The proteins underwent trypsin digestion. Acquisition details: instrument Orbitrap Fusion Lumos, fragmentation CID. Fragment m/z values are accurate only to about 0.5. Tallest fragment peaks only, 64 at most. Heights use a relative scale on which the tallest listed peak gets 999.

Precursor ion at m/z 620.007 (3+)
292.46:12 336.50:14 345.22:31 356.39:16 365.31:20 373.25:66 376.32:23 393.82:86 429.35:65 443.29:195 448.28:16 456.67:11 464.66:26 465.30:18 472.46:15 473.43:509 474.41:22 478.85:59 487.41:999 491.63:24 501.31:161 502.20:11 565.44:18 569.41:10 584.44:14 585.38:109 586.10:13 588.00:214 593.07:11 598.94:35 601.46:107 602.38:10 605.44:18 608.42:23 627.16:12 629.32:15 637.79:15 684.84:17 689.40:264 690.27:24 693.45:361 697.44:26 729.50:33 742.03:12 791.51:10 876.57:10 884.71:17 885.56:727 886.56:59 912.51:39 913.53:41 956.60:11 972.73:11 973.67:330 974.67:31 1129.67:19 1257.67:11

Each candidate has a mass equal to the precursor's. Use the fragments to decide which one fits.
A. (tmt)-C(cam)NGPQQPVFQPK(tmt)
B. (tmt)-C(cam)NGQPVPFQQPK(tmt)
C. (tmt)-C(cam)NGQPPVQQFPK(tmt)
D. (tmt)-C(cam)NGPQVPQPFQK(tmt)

Option B. b and y ions matched in the spectrum: 5 for A, 13 for B, 5 for C and 5 for D.

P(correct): 99%
Labelled peaks: {"b4^2": 345.22, "y4^2": 365.31, "y1": 376.32, "b5^2": 393.82, "b6^2": 443.29, "y2": 473.43, "y2 iso1": 474.41, "y6^2": 487.41, "y8^2": 585.38, "y3": 601.46, "y3 iso1": 602.38, "b4": 689.40, "b4 iso1": 690.27, "b10^2": 693.45, "y4": 729.50, "b6": 885.56, "b6 iso1": 886.56, "y6": 973.67, "y6 iso1": 974.67, "b8": 1129.67, "b9": 1257.67}